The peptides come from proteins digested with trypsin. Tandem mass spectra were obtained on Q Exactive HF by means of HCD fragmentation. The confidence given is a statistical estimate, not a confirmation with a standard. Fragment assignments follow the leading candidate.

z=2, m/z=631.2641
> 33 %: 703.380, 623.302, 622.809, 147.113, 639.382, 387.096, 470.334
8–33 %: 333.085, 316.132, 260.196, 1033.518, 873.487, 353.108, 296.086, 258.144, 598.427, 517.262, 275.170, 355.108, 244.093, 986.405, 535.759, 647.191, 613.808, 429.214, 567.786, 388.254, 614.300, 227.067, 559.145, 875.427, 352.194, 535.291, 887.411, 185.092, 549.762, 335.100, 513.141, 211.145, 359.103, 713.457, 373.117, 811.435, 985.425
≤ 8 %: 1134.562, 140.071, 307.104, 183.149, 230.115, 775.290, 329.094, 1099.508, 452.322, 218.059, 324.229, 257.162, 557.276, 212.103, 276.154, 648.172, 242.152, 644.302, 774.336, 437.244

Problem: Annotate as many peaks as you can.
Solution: y1 (147.113) | y2 (275.170) | y3 (388.254) | y4 (535.291) | y6 (703.380) | y6++ (352.194) | y8 (875.427) | b2 (227.067) | b3 (387.096) | b5 (559.145) | y2-H2O (257.162) | y2-NH3 (258.144) | y6-CH4SO (639.382) | y8-CH4SO (811.435) | y8-H2O++ (429.214) | a3 (359.103) | int(PAM[Oxidation]) (316.132) | int(DC[Carbamidomethyl]G) (333.085) | int(PAM[Oxidation]IQ) (557.276)

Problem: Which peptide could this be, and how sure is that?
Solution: [Gln->pyro-Glu]-QDC[Carbamidomethyl]GDPAM[Oxidation]IQK
Conf.: firm, 99%
Alternatives: none

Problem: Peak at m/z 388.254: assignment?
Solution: m/z 388.254 is y3: the last 3 residues (IQK), charge 1+.

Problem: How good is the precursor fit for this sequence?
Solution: Since the calculated m/z is 631.2630, the error works out to +1.7 ppm.